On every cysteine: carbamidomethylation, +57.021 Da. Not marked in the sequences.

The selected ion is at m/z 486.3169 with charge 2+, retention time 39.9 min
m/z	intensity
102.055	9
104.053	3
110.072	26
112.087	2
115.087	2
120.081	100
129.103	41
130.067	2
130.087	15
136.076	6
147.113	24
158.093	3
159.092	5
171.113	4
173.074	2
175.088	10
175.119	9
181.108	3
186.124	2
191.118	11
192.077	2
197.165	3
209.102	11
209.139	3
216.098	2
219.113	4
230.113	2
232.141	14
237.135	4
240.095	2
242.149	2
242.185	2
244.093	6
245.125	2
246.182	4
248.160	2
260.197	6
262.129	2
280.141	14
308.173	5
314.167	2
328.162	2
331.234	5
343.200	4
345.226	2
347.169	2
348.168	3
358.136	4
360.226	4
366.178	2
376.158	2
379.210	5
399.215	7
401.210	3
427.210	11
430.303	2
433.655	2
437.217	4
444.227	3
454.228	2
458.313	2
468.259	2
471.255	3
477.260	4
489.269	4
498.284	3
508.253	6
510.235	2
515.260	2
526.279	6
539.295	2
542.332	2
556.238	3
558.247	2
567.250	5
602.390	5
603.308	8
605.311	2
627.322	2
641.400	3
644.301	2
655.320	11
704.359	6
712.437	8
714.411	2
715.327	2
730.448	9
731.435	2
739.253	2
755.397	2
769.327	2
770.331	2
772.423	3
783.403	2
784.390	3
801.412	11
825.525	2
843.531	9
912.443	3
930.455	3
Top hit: KLQTAVALK [99%]
Mods: none | Elemental formula: C44H82N12O12 | Mass error: +1.8 ppm | Share of listed intensity explained: 22% | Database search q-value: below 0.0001 | Observed mass: 970.619 Da
Annotation: [(129.103, "y1-H2O"), (130.087, "y1-NH3"), (147.113, "y1"), (242.185, "b2"), (260.197, "y2"), (331.234, "y3"), (430.303, "y4"), (542.332, "b5"), (602.390, "y6"), (641.400, "b6"), (712.437, "b7"), (730.448, "y7"), (825.525, "b8"), (843.531, "y8")]
Probably co-isolated: FAAHVEPTNENVK [z=3] - b2 219.113, y2 246.182, y3 360.226, b4 427.210, y4 489.269, b5 526.279, y5 603.308, b6 655.320, y6 704.359, y7 801.412, y8 930.455

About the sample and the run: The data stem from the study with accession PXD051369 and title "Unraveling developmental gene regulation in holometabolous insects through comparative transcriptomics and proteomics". In terms of species, the sample is from Bombyx mori. Conditions of this sample: material: whole animal; time: pupa, day 3 post-pupation; stage: pupa. Enzyme: trypsin. Spectra were acquired by HCD fragmentation; the instrument was Orbitrap Exploris 480.